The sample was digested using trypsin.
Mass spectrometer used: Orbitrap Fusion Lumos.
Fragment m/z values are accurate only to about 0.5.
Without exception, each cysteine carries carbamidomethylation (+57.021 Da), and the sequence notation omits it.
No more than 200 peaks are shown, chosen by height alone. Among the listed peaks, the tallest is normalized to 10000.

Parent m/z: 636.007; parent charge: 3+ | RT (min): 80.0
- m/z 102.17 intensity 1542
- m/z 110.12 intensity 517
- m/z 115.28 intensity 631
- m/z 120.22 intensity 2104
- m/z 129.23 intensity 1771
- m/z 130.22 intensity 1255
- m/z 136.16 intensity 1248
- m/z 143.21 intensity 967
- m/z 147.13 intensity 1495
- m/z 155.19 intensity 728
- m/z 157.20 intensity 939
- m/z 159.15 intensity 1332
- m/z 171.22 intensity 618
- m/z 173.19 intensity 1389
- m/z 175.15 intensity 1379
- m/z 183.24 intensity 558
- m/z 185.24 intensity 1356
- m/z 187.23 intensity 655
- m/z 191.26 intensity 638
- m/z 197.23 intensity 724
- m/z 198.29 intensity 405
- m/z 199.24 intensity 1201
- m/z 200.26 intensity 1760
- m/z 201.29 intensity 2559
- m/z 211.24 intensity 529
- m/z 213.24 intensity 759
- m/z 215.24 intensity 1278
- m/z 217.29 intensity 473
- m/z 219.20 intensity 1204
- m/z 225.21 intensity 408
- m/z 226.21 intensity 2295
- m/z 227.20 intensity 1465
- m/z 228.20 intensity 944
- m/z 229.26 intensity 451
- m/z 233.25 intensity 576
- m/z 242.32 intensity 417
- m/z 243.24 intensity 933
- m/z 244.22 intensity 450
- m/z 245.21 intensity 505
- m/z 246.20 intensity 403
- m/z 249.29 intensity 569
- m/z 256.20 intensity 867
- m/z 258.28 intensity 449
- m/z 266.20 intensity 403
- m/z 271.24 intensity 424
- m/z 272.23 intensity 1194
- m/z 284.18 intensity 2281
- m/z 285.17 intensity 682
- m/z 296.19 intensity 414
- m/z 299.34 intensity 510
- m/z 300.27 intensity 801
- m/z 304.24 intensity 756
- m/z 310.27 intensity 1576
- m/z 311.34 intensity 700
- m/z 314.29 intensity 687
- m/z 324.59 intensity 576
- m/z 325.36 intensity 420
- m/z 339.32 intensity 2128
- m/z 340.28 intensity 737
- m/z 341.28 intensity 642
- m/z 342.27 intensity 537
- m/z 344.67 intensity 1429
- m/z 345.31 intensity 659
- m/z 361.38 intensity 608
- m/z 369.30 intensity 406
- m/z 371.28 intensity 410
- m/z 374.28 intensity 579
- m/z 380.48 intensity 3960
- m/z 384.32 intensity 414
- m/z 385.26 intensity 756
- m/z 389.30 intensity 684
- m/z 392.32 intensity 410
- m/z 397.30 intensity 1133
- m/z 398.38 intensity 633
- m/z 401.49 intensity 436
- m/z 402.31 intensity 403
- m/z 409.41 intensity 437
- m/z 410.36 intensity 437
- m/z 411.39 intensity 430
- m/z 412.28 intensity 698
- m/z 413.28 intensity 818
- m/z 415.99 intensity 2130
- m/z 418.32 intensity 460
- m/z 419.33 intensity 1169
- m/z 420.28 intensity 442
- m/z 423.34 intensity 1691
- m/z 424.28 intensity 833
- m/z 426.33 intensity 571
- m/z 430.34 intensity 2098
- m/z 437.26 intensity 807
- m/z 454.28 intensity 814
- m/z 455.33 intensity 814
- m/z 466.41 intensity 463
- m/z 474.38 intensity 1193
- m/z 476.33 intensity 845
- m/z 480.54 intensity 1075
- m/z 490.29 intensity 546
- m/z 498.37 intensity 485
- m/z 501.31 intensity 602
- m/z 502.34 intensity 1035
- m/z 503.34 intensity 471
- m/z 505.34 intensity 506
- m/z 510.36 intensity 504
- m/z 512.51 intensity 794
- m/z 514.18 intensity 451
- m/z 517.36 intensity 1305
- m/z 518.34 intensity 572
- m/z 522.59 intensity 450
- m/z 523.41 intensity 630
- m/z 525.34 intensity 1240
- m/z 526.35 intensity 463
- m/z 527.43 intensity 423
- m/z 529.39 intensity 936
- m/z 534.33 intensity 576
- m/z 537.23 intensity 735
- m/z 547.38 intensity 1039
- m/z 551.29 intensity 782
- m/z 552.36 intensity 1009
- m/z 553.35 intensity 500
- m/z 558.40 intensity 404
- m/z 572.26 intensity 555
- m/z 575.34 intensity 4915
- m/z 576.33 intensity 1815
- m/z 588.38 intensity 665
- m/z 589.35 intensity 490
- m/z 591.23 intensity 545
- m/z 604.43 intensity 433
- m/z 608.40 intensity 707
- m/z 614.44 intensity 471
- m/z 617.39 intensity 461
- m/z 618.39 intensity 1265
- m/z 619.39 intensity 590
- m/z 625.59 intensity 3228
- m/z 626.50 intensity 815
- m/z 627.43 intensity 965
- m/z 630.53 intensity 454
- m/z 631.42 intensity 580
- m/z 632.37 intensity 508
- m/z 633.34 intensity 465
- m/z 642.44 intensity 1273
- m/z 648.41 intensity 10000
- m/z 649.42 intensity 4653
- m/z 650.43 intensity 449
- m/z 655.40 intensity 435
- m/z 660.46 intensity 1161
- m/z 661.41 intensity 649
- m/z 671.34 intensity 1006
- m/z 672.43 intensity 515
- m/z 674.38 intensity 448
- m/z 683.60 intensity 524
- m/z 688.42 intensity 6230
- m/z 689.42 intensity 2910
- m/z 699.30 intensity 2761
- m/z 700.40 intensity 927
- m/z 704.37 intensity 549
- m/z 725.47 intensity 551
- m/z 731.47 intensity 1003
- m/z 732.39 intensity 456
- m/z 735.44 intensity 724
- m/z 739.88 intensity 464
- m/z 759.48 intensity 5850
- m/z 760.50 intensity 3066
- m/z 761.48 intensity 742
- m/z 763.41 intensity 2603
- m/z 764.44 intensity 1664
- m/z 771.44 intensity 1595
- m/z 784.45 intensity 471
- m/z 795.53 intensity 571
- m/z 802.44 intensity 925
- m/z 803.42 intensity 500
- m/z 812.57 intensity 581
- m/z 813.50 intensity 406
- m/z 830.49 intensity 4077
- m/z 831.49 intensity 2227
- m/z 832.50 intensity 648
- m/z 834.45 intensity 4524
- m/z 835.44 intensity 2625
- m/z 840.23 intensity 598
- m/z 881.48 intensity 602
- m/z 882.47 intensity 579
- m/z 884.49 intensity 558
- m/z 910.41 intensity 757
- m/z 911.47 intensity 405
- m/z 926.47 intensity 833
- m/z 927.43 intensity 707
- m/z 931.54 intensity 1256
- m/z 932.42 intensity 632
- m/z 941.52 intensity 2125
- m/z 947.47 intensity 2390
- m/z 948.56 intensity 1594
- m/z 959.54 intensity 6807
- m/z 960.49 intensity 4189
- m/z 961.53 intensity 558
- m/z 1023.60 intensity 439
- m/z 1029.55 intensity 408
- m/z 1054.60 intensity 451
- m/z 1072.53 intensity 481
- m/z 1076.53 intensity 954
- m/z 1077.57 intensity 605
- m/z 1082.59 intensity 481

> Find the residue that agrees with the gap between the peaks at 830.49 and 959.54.
Gap of 129.05 observed, consistent with residue mass 129.04 for glutamate (E).

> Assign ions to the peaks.
147.13  y1 +K
310.27  y2 +Y
423.34  y3 +L
551.29  y4 +Q
648.41  y5 +P
763.41  y6 +D
834.45  y7 +A
947.47  y8 +L
474.38  y8^2
1076.53  y9 +E
304.24  b2 +RF
419.33  b3 +D
476.33  b4 +G
575.34  b5 +V
688.42  b6 +L
759.48  b7 +A
380.48  b7^2
830.49  b8 +A
415.99  b8^2
959.54  b9 +E
480.54  b9^2
1072.53  b10 +L
671.34  b6-17
941.52  b9-18
547.38  a5
660.46  a6
731.47  a7
129.23  a1 or y1-18
120.22  immonium F
136.16  immonium Y
420.28  b3 iso1
576.33  b5 iso1
649.42  y5 iso1
672.43  b6-17 iso1
689.42  b6 iso1
760.50  b7 iso1
764.44  y6 iso1
831.49  b8 iso1
835.44  y7 iso1
948.56  y8 iso1
960.49  b9 iso1
1077.57  y9 iso1

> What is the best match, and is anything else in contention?
RFDGVLAAELADPQLYK [almost certain, 99%]